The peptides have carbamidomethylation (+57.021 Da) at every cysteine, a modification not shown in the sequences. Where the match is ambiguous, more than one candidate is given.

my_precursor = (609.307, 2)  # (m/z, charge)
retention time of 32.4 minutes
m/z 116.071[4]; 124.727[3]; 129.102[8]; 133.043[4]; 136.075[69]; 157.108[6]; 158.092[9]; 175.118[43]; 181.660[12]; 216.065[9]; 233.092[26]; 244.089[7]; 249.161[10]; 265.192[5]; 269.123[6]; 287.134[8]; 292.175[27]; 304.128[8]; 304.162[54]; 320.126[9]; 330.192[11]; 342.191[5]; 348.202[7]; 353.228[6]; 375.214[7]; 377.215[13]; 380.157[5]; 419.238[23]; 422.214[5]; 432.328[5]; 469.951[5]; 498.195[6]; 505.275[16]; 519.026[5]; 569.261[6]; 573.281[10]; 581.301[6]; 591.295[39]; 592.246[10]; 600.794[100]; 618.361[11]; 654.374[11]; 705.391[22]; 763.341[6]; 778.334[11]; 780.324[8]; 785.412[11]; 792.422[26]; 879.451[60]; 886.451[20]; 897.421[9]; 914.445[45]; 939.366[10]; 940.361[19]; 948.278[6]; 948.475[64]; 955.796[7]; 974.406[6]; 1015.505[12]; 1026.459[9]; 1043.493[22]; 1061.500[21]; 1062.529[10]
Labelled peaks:
- y1, 175.118
- y2, 304.162
- y6, 763.341
- y9, 1061.500
- b3, 342.191
- b6, 654.374
- b7, 785.412
- b8, 914.445
- b9, 1043.493
- y1-H2O, 157.108
- y1-NH3, 158.092
- y2-NH3, 287.134
- b8-NH3, 897.421
- b9-NH3, 1026.459
- a8, 886.451
- a9, 1015.505
- parent-NH3++, 600.794
Best candidate: RGQIQAMEER, 99%
Mods: none
Chemical formula: C48H84N18O17S
Cleavages seen: 7 of 9
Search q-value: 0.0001
From protein: Elongation factor G (fusA, P9WNM7)
Neutral mass: 1216.599 Da
Order taken from the database: G2-Q3, Q5-A6

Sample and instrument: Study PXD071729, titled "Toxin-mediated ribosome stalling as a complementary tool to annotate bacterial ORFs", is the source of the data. Species sampled: Mycobacterium tuberculosis H37Rv. Cleavage enzyme: trypsin. The mass spectrometer used for acquisition was Orbitrap Eclipse.